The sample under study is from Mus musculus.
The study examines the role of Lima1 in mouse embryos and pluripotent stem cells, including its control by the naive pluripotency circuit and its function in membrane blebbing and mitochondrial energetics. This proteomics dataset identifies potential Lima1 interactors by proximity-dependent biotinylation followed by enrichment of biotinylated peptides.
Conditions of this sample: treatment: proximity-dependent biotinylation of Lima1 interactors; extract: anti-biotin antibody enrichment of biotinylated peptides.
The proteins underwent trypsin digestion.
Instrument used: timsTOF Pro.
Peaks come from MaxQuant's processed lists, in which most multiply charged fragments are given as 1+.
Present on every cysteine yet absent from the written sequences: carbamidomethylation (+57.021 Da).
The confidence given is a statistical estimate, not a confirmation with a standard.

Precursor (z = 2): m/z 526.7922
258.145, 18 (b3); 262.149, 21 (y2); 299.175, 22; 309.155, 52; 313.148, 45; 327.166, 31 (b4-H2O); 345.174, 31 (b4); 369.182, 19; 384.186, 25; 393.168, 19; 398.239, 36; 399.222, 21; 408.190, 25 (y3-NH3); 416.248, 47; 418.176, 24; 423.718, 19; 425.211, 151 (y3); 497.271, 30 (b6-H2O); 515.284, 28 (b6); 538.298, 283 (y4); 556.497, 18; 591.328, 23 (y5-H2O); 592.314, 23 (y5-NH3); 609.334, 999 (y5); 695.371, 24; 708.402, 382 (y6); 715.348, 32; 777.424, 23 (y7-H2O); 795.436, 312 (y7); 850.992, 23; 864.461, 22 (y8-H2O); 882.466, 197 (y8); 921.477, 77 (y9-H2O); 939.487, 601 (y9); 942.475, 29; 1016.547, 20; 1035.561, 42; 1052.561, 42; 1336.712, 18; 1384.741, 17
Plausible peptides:
1. LGSSVALYSR (0.99)
Modified residues: none | Molecular formula: C46H77N13O15 | Theoretical neutral mass: 1051.5662 Da | Bonds covered: 8 of 9 | Source protein: Heat shock protein 75 kDa, mitochondrial (Trap1, Q9CQN1) | Order taken from the database: S9-R10